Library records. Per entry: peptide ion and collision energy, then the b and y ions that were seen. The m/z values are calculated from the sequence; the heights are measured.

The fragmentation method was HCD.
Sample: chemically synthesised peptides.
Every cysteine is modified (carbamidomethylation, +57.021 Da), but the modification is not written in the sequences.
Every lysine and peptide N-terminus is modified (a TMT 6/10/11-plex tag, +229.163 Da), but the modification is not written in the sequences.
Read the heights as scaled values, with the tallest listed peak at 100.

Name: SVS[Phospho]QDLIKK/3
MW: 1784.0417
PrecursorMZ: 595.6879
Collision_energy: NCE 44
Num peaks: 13
317.202 92 b1
367.270 23 y2(2+)
376.276 95 y1
416.271 40 b2
423.812 22 y3(2+)
480.355 100 y4(2+)
537.868 10 y5(2+)
601.897 8 y6(2+)
733.534 17 y2
826.355 4 b5
846.618 9 y3
959.702 4 y4
1074.729 7 y5

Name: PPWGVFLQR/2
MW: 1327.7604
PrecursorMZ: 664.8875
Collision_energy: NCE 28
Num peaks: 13
175.119 100 y1
303.178 8 y2
327.223 13 b1
563.330 11 y4
610.355 19 b3
662.398 10 y5
667.377 16 b4
719.420 24 y6
766.445 48 b5
913.513 48 b6
1002.552 60 y8
1026.597 22 b7
1154.656 33 b8

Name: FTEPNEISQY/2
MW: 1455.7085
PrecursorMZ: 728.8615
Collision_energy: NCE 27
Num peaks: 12
182.081 10 y1
310.140 21 y2
377.239 7 b1
397.172 25 y3
478.286 6 b2
607.329 85 b3
704.382 4 b4
818.425 23 b5
850.394 3 y7
947.467 100 b6
1060.551 57 b7
1147.583 24 b8

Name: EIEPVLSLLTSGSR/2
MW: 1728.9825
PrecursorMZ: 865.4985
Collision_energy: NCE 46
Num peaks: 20
175.119 26 y1
262.151 3 y2
319.172 6 y3
359.213 100 b1
406.204 9 y4
472.297 29 b2
507.252 5 y5
601.339 53 b3
620.336 5 y6
698.392 13 b4
733.420 4 y7
797.461 25 b5
820.452 6 y8
910.545 6 b6
933.536 5 y9
997.577 6 b7
1032.605 1 y10
1129.658 16 y11
1258.700 3 y12
1371.784 3 y13

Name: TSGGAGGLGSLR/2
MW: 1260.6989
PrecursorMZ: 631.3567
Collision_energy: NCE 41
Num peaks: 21
175.119 90 y1
288.203 11 y2
331.218 26 b1
375.235 5 y3
418.250 12 b2
432.257 9 y4
475.271 8 b3
532.293 21 b4
545.341 4 y5
602.362 5 y6
603.330 18 b5
659.383 12 y7
660.351 20 b6
717.373 100 b7
730.421 7 y8
787.442 10 y9
830.457 20 b8
844.464 24 y10
887.478 26 b9
931.496 46 y11
974.510 20 b10

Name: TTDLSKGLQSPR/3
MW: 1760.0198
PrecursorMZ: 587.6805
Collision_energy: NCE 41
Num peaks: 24
175.119 40 y1
272.172 31 y2
331.218 22 b1
359.204 18 y3
432.266 9 b2
487.262 11 y4
507.816 6 y7(2+)
547.292 100 b3
551.333 15 y8(2+)
552.837 18 b6(2+)
581.348 66 b7(2+)
600.346 8 y5
607.875 74 y9(2+)
637.890 38 b8(2+)
657.368 27 y6
660.377 17 b4
665.388 10 y10(2+)
701.919 44 b9(2+)
715.912 24 y11(2+)
745.435 15 b10(2+)
747.409 10 b5
793.961 30 b11(2+)
1014.626 3 y7
1101.658 5 y8

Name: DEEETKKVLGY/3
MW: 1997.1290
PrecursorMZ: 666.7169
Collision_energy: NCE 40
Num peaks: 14
182.081 10 y1
239.103 12 y2
345.197 100 b1
474.240 55 b2
583.389 11 y6(2+)
595.819 29 b6(2+)
603.282 43 b3
633.913 27 y7(2+)
698.434 18 y8(2+)
762.956 13 y9(2+)
808.513 21 y5
823.982 4 b8(2+)
827.477 25 y10(2+)
833.373 15 b5

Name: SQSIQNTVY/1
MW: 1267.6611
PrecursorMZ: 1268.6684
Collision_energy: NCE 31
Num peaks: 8
317.202 17 b1
445.261 30 b2
532.293 95 b3
645.377 74 b4
773.435 77 b5
887.478 78 b6
988.526 100 b7
1087.594 54 b8